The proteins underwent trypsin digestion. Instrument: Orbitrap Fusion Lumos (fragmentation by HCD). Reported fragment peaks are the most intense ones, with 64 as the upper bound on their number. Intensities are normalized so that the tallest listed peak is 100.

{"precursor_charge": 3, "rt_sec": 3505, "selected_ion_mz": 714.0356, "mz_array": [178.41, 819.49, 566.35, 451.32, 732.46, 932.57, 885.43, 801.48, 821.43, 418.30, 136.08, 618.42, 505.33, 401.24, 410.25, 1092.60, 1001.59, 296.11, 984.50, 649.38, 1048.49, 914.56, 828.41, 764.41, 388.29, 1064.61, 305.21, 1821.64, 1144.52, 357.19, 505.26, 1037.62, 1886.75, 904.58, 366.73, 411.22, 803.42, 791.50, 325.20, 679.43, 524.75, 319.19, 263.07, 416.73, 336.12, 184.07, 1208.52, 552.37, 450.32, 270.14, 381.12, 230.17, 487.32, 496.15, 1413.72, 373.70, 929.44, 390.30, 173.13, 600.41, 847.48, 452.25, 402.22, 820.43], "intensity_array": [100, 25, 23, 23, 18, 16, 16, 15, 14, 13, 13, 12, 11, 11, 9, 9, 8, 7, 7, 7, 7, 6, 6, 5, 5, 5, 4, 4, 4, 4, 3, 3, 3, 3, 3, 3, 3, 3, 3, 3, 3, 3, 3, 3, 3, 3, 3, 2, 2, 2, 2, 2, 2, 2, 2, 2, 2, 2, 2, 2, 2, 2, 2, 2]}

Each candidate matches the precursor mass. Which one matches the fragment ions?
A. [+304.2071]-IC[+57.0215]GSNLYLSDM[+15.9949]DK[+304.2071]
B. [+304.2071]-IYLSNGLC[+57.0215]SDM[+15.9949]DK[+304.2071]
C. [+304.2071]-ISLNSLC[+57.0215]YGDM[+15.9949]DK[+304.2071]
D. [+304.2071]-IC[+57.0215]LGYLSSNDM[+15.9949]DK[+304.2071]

Candidate C.

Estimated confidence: high
Ions assigned:
| m/z | ion |
|---|---|
| 136.08 | imm Y |
| 263.07 | DM[+15.9949] internal |
| 305.21 | cleaved tag |
| 325.20 | y3-CH4SO^2+ |
| 336.12 | YGD internal |
| 357.19 | y3^2+ |
| 381.12 | C[+57.0215]YG internal |
| 390.30 | a1 |
| 418.30 | b1 |
| 451.32 | y1 |
| 487.32 | b2-H2O |
| 496.15 | C[+57.0215]YGD internal |
| 505.33 | b2 |
| 524.75 | y6^2+ |
| 566.35 | y2 |
| 600.41 | b3-H2O |
| 618.42 | b3 |
| 649.38 | y3-CH4SO |
| 732.46 | b4 |
| 764.41 | y4-CH4SO |
| 791.50 | a5 |
| 801.48 | b5-H2O |
| 819.49 | b5 |
| 821.43 | y5-CH4SO |
| 828.41 | y4 |
| 885.43 | y5 |
| 904.58 | a6 |
| 914.56 | b6-H2O |
| 932.57 | b6 |
| 984.50 | y6-CH4SO |
| 1048.49 | y6 |
| 1064.61 | a7 |
| 1092.60 | b7 |
| 1144.52 | y7-CH4SO |
| 1208.52 | y7 |